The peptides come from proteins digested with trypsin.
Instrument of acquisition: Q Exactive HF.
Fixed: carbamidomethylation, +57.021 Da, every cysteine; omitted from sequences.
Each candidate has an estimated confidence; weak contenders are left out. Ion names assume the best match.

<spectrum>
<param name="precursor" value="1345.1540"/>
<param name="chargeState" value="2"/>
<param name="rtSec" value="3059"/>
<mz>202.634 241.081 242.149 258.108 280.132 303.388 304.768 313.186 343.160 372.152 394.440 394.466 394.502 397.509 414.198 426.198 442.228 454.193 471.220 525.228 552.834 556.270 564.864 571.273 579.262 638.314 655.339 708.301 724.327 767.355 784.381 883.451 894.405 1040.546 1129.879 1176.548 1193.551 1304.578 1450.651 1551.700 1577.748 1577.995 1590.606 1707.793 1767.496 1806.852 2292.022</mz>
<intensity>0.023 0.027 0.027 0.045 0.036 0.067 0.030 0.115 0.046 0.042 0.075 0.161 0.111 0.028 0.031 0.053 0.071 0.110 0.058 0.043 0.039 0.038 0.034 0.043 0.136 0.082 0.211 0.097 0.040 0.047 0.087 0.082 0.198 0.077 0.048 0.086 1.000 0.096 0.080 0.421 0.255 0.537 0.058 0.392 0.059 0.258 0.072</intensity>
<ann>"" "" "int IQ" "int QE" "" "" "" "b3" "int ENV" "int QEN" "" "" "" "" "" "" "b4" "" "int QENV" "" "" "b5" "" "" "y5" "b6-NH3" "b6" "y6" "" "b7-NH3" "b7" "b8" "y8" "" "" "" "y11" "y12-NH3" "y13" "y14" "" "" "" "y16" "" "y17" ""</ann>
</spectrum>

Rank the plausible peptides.
- AIQENVEVVGVTEQPTTSVESEESK	very strong, 99%